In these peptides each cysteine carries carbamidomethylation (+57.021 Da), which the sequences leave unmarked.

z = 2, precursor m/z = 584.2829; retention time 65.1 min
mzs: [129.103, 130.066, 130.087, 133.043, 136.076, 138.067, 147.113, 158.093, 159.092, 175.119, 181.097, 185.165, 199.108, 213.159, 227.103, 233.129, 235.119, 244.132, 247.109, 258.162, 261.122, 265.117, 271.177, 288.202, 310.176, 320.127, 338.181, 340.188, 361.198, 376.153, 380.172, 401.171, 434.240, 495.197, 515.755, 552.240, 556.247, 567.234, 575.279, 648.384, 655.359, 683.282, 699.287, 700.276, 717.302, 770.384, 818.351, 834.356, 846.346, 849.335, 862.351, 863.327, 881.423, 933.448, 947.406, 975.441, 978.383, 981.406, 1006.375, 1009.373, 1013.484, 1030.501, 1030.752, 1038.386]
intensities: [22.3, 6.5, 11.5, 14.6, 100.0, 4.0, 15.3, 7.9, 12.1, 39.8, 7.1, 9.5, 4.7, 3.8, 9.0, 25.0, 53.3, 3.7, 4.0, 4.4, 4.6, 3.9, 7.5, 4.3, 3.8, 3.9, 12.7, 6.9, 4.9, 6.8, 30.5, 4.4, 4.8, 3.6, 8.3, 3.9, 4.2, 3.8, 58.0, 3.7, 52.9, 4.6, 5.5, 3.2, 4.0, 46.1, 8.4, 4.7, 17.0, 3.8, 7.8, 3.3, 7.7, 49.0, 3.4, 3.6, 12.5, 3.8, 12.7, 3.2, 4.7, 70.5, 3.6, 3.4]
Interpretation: HPYDGFYLR, 0.99
Modified residues: none; Elemental formula: C56H74N14O14; Error: +0.3 ppm; Share of listed intensity explained: 68%; Cleavages seen: 7 of 8; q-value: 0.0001; Observed mass: 1166.551 Da; Residues the ladder does not order: G5-F6
Marked peaks: y1 at 175.119, y2 at 288.202, y5 at 655.359, y6 at 770.384, y7 at 933.448, y8 at 1030.501, y8 2+ at 515.755, b2 at 235.119, b6 at 717.302, y1-NH3 at 158.093, y2-NH3 at 271.177, y3-NH3 at 434.240, y8-NH3 at 1013.484, b3-H2O at 380.172, b4-H2O at 495.197, b6-H2O at 699.287, b7-H2O at 862.351, b8-H2O at 975.441, precursor-H2O 2+ at 575.279, int. PY-CO at 233.129, int. PY at 261.122, int. DGF at 320.127, int. PYD at 376.153, imm Y at 136.076

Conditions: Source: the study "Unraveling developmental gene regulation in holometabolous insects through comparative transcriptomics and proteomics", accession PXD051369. Biological source: Bombyx mori. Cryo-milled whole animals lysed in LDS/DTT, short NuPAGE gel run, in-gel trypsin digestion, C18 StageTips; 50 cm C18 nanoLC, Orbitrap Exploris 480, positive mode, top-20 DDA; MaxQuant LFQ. Proteolysis: trypsin. Acquired on Orbitrap Exploris 480 with HCD.